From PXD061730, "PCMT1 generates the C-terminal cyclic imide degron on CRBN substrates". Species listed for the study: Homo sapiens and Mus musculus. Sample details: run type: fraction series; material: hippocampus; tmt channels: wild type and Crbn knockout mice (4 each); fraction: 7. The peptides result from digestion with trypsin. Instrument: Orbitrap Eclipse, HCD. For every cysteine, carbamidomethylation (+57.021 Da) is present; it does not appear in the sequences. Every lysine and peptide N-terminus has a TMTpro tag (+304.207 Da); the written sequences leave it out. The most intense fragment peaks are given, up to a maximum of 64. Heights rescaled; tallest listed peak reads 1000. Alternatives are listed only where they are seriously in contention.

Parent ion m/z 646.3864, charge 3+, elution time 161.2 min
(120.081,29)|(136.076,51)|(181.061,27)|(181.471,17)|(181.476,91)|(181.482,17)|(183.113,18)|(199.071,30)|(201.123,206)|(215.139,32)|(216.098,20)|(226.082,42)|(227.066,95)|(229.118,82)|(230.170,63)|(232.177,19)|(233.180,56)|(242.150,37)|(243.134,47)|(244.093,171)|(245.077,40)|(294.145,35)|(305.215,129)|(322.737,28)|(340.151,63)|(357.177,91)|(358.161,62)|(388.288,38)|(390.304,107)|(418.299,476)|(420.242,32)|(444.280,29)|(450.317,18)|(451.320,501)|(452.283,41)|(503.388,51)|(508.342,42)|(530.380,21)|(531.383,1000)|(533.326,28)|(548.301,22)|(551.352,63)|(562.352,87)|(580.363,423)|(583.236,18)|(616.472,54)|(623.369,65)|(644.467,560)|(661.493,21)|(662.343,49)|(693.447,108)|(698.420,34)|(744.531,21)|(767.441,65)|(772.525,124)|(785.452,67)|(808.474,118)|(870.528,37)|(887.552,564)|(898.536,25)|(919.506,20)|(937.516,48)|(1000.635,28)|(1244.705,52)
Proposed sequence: LLIQDLEDLEK
Probability: 0.99
Competing matches: none found
Modified residues: only the fixed ones; Elemental formula: C75[13C]14H151N15[15N]4O27; Monoisotopic mass: 1936.1378 Da; Mass error: -0.2 ppm; Intensity explained: 82%; Bonds covered: 10 of 10; From protein: Nesprin-1 (Syne1, Q6ZWR6); Residues: 744-754; Neutral mass: 1936.137 Da
Peak annotations:
201.12	DL-CO internal
215.14	LE-CO internal
216.10	QD-CO internal
227.07	ED-H2O internal
229.12	DL internal
242.15	IQ internal
243.13	LE internal
244.09	QD internal
245.08	ED internal
305.22	tag ion
340.15	DLE-H2O internal
357.18	IQD internal
358.16	DLE internal
390.30	a1
418.30	b1
451.32	y1
503.39	a2
531.38	b2
562.35	y2-H2O
580.36	y2
616.47	a3
644.47	b3
693.45	y3
744.53	a4
772.53	b4
808.47	y4
870.53	b5-NH3
887.55	b5
919.51	y5-H2O
937.52	y5
1000.64	b6
1244.71	b8